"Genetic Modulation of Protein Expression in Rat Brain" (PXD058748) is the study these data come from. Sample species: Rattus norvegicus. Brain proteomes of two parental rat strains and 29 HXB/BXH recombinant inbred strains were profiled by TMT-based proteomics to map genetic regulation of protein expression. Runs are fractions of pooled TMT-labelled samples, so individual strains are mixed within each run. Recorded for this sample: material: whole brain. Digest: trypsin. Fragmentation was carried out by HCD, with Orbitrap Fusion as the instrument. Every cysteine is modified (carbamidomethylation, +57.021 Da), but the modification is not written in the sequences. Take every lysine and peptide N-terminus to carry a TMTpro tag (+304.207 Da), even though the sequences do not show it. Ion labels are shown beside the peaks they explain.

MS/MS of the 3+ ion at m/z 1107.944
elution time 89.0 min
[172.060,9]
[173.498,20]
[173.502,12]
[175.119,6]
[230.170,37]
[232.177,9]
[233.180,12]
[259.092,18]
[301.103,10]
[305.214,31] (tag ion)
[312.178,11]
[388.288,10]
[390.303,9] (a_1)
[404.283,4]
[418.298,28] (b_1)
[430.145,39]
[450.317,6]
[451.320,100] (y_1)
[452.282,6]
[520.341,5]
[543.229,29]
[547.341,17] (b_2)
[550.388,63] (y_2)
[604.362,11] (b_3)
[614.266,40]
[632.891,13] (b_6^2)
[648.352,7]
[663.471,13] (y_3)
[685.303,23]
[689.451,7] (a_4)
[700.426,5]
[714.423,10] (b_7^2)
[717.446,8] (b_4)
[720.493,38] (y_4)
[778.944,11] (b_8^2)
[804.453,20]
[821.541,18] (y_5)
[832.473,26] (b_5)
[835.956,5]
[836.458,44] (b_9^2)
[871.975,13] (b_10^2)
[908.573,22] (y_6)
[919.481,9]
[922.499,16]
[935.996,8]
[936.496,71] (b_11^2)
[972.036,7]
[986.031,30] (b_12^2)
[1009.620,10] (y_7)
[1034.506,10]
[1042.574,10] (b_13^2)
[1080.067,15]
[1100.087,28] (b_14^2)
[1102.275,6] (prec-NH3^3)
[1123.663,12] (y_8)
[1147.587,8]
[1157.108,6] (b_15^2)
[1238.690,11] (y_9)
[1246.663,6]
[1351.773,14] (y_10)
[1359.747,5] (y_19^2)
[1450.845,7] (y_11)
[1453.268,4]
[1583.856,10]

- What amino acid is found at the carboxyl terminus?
  K (lysine).

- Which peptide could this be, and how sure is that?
  LEGIDKYEDAEVLDNTSTGIVK (confidence 0.99)

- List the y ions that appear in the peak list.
  y1, y2, y3, y4, y5, y6, y7, y8, y9, y10, y11 and y19.

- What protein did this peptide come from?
  WD repeat-containing protein 44 (Wdr44, Q9R037), residues 860 to 881.

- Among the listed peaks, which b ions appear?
  b1, b2, b3, b4, b5, b6, b7, b8, b9, b10, b11, b12, b13, b14 and b15.